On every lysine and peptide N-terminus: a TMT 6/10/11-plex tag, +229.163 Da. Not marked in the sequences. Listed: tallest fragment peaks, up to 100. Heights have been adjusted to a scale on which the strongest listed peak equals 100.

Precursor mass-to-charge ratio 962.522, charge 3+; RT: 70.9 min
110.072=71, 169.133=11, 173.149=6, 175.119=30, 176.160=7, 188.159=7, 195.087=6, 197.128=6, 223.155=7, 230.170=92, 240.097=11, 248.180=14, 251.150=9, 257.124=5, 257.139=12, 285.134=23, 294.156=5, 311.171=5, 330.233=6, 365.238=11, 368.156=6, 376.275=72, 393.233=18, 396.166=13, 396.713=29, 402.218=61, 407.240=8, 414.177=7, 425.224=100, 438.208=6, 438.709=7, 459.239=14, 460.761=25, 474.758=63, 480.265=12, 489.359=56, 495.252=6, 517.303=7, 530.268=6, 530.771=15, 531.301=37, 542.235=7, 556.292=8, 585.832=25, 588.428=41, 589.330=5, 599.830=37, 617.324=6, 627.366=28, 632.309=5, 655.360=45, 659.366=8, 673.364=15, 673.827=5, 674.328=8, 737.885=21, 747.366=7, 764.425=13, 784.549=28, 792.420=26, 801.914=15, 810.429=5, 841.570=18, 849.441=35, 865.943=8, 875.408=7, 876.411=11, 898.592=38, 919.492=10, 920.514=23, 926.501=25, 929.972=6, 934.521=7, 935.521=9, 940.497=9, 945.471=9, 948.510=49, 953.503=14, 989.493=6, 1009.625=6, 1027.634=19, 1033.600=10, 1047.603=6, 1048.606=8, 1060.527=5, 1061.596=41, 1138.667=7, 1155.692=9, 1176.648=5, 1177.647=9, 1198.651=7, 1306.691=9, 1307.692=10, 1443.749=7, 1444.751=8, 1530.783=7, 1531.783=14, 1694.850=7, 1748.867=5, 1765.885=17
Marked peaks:
y1 +K: 376.275
y2 +L: 489.359
y3 +V: 588.428
y5 +PV: 784.549
y6 +G: 841.570
y7 +G: 898.592
y8 +E: 1027.634
y9 +Q: 1155.692
b2 +GD: 402.218
b3 +G: 459.239
b4 +P: 556.292
b5 +V: 655.360
b6 +H: 792.420
b6++: 396.713
b7 +G: 849.441
b7++: 425.224
b8 +V: 948.510
b8++: 474.758
b9 +I: 1061.596
b9++: 531.301
b10 +H: 1198.651
b10++: 599.830
b11++ +F: 673.364
b12++ +E: 737.885
b13++ +Q: 801.914
b14++ +Q: 865.943
b15++ +Q: 929.972
y8-H2O: 1009.625
y9-NH3: 1138.667
a5: 627.366
a6: 764.425
a8: 920.514
a9: 1033.600
internal PV-CO: 169.133
internal HG: 195.087
internal PV: 197.128
internal IH-CO: 223.155
internal IH: 251.150
internal QQ: 257.124
internal HF-CO: 257.139
internal HF: 285.134
internal VHG: 294.156
internal GGPV: 311.171
internal HFE-H2O: 396.166
internal HGVI: 407.240
internal HFE: 414.177
internal HFEQ: 542.235
immonium H: 110.072
whole tag: 230.170
Match: GDGPVHGVIHFEQQQEGGPVVLK
Assignment confidence: very high, 99%
PTMs: only the fixed ones; Molecular formula: C124[13C]8H207N33[15N]2O37; Matched intensity: 72%; Cleavages seen: 20 of 22; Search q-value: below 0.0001; Protein's organism: Equus caballus; Measured neutral mass: 2884.544 Da

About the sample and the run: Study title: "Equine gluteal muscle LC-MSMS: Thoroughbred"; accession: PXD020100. Source organism: Equus caballus. The sample: strain: Thoroughbred; material: gluteus medius muscle; mixed groups: 5 RER-susceptible and 5 control horses in one TMT11 multiplex. The digestion used trypsin. Spectrometer: Q Exactive HF.